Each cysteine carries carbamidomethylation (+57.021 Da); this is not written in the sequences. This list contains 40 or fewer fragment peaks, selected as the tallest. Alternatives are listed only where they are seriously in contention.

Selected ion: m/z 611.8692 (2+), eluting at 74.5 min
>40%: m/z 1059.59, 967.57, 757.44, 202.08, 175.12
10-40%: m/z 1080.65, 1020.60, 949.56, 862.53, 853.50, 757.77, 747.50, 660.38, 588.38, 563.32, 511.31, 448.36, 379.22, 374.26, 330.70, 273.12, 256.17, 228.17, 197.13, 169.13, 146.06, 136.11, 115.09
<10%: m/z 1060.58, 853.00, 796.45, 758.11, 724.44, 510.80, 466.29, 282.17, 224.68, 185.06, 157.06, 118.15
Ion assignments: y1 +R 175.12; y5^2 282.17; y6 +P 660.38; y6^2 330.70; y7 +P 757.44; y7^2 379.22; y9 +PL 967.57; y10 +L 1080.65; b2 +[Dimethyl]-NL 256.17; y8-17 853.50; a1 115.09; a2 228.17
Candidate sequences:
1. [Dimethyl]-NLPLPPPPPPR (prob. 90%)
Modified residues: dimethylation on the N-terminus
Theoretical neutral mass: 1221.7234 Da
Precursor mass error: +0.4 ppm
From protein: Heterogeneous nuclear ribonucleoprotein K (Hnrnpk, P61979)
Location: 306-316
Organism: Mus musculus
Order taken from the database: P3-L4

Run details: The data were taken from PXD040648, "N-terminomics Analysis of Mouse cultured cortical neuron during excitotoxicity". The sample derives from Mus musculus. The sample: strain: C57BL/6; material: primary cortical neurons (embryonic, 7 days in vitro); medium: neurobasal medium with B27; extract: N-terminal peptide enrichment (TAILS); fraction: fraction 2. The proteins were cleaved with trypsin. Acquisition details: instrument LTQ Orbitrap, fragmentation HCD.